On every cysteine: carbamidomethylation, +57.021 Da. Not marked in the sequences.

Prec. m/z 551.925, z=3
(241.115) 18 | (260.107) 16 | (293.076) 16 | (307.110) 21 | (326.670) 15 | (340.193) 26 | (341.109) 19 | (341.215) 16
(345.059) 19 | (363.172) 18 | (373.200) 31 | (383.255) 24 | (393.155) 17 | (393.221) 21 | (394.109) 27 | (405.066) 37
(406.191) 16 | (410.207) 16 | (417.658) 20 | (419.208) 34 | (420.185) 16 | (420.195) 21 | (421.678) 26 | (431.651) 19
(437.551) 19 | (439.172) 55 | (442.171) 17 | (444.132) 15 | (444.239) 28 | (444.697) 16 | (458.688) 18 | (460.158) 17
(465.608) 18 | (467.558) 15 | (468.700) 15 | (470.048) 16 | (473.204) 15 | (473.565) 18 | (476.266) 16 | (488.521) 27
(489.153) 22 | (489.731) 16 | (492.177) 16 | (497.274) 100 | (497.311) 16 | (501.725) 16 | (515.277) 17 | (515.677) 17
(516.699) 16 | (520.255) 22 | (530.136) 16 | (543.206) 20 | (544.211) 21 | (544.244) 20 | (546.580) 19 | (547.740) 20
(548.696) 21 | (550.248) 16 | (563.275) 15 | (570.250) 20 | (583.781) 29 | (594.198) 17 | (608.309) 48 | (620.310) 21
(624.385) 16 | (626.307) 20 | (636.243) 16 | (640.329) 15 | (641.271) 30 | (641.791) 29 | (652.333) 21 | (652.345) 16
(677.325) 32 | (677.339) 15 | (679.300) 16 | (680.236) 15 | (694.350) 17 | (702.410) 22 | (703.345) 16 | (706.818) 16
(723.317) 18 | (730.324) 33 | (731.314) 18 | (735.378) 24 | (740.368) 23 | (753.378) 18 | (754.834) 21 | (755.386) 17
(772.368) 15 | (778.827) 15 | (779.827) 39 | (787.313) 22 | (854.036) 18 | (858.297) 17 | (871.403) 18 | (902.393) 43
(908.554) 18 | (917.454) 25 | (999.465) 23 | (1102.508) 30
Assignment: DWHLWYTHAAPEK - 0.90
Modified residues: none
Matched intensity: 19%
Bonds covered: 7 of 12
Neutral mass: 1652.753 Da
Order not fixed by the main ion series: D1-H3, W5-Y6, P11-K13
Labelled peaks:
mz,ion
497.274,y5-H2O
439.172,b3
608.309,y10++
373.200,y3
1102.508,y9
444.239,y4
735.378,y7-H2O
570.250,b8++
753.378,y7
515.277,y5
652.345,y6
501.725,b7++
326.670,y6++

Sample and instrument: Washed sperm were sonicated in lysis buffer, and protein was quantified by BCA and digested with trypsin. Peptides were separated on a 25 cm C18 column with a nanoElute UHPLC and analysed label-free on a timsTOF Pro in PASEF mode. Experimental condition: organism: Macaca fascicularis; material: sperm. Protease: trypsin. What were the spectra measured on? timsTOF Pro.